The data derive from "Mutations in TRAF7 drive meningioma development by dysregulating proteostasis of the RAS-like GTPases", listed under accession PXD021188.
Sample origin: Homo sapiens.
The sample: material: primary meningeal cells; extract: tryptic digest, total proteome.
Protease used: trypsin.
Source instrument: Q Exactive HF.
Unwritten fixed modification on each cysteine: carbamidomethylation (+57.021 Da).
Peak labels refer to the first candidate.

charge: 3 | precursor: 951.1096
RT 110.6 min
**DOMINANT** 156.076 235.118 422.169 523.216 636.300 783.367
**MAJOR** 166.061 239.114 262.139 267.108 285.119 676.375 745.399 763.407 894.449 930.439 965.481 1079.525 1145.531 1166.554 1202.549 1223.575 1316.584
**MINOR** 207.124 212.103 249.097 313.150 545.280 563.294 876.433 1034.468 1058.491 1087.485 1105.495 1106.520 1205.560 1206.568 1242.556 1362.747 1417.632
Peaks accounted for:
262.139,y2
422.169,y3
523.216,y4
636.300,y5
783.367,y6
930.439,y7
1058.491,y8
1145.531,y9
1202.549,y10
1316.584,y11
1417.632,y12
239.114,b2
563.294,b6
676.375,b7
763.407,b8
894.449,b9
965.481,b10
1079.525,b11
1166.554,b12
1223.575,b13
545.280,b6-H2O
745.399,b8-H2O
876.433,b9-H2O
1205.560,b13-H2O
1206.568,b13-NH3
212.103,int(PN)
313.150,int(PNT)
Sequence: HTGPGLLSMANSGPNTNGSQFFLTCDK
Assignment confidence: 99%
Other possibilities: -
Modified residues: only the fixed ones; Theoretical neutral mass: 2850.3065 Da; Matched intensity: 69%; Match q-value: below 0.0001; Source protein: Peptidyl-prolyl cis-trans isomerase E (PPIE, Q9UNP9); Position in protein: 228-254; Order not shown by the fragments: H1-T2, G3-L6, P14-N15, D26-K27